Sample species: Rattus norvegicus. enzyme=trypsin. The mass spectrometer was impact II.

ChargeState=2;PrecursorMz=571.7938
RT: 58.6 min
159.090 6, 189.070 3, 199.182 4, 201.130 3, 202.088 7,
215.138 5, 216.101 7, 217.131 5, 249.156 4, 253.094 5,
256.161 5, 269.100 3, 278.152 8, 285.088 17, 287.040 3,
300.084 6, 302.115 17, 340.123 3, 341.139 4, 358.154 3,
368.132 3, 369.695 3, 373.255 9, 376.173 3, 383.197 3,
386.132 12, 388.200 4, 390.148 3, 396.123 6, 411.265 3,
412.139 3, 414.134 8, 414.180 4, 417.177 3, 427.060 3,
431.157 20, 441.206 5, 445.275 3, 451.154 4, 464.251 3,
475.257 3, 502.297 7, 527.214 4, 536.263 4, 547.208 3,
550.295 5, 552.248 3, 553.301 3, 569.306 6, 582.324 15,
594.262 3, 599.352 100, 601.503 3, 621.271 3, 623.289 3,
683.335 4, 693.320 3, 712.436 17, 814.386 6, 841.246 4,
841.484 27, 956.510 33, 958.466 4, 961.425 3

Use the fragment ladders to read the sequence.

For the precursor at m/z 571.7938 in charge state 2+, the neutral mass is 1141.573 Da.

y ladder (C-terminus first), start = water + proton (19.018):
y? 373.255: +354.237 = an unassigned stretch
y? 502.297: +129.042 = E
y? 599.352: +97.055 = P
y? 712.436: +113.084 = L/I
y? 841.484: +129.048 = E
y? 956.510: +115.026 = D
Subtract the last y ion from the whole peptide (MH+): 186.07 = W

b-ion series, N-terminus onward, starting at 1.007 (a proton):
b2 302.115: +301.108 = a gap that fits D + W (order open)
b3 431.157: +129.042 = E

So far the sequence reads WDELPE<354.237>, with masses in place of the unread parts. L is written for L/I.

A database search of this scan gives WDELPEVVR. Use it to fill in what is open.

354.237: VVR, 354.238 by calculation
Total: 1141.577 Da calculated, 1141.573 Da from the precursor.

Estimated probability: 0.99
Explained peaks:
  159.090 imm. W
  302.115 b2
  373.255 y3
  431.157 b3
  502.297 y4
  582.324 y5-NH3
  599.352 y5
  623.289 b5-H2O
  712.436 y6
  841.484 y7
  956.510 y8